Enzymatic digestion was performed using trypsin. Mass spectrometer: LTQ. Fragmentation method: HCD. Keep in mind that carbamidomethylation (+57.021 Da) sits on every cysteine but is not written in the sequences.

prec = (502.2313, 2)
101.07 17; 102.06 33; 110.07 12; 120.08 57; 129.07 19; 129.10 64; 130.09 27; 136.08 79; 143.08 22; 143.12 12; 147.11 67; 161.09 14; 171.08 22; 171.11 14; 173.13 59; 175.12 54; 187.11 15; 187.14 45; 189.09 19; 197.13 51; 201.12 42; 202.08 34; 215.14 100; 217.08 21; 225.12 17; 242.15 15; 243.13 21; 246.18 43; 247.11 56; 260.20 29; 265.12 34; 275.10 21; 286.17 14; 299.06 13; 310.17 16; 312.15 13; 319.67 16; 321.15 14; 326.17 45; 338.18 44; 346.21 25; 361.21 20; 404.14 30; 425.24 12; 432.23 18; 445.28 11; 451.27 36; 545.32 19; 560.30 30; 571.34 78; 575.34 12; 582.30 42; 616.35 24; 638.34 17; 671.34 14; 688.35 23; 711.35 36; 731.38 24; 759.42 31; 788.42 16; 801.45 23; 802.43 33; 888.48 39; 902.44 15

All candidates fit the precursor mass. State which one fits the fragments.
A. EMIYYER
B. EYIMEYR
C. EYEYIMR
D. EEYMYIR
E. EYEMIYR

Option E: EYEMIYR. b and y ions matched: 1 for A, 3 for B, 3 for C, 3 for D and 5 for E.

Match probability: 0.98
Identified fragments: 102.06: a1, 136.08: Imm-Y, 175.12: y1, 265.12: a2, 275.10: b2-H2O, 321.15: y2-NH3, 338.18: y2, 404.14: b3-H2O, 451.27: y3, 582.30: y4, 711.35: y5
Further peaks fit a co-eluting peptide: SNADALWAR, charge 2, m/z 502.25; its peaks: 202.08: b2, 432.23: y3, 545.32: y4, 616.35: y5, 731.38: y6